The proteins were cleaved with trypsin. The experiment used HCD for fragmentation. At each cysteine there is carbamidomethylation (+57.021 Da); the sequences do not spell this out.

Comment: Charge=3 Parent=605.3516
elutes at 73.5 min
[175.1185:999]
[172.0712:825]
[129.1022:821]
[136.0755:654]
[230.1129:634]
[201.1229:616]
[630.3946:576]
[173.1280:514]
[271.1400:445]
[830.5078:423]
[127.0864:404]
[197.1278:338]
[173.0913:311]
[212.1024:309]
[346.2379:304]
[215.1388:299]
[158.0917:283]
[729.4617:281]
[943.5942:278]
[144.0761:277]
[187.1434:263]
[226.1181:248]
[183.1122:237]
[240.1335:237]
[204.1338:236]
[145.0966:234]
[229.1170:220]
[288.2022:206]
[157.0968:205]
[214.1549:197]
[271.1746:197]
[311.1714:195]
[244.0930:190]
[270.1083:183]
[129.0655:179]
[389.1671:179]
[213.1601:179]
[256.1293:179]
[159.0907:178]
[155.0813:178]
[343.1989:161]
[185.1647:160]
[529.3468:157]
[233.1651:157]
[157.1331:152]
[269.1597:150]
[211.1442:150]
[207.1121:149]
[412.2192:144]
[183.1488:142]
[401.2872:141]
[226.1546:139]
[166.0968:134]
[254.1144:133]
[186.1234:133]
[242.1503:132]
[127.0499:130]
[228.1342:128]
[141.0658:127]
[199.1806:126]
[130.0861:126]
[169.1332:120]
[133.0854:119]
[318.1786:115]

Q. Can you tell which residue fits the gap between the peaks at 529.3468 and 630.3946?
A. They sit 101.0478 apart, and that matches threonine (T) (residue mass 101.0477).

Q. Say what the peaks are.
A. {"175.1185": "y(1)", "288.2022": "y(2)", "401.2872": "y(3)", "529.3468": "y(4)", "630.3946": "y(5)", "729.4617": "y(6)", "830.5078": "y(7)", "943.5942": "y(8)", "172.0712": "b(2)", "271.1400": "b(3)", "158.0917": "y(1)-NH3", "271.1746": "y(2)-NH3", "254.1144": "b(3)-NH3", "144.0761": "a(2)", "343.1989": "int(TQI)", "389.1671": "int(TATD)"}

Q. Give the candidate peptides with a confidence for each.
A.
  NGVTATDLVLTVTQILR - 99%

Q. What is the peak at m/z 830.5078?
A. m/z 830.5078 is y(7): the last 7 residues (TVTQILR), charge 1+.

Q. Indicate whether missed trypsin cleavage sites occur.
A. Zero missed sites.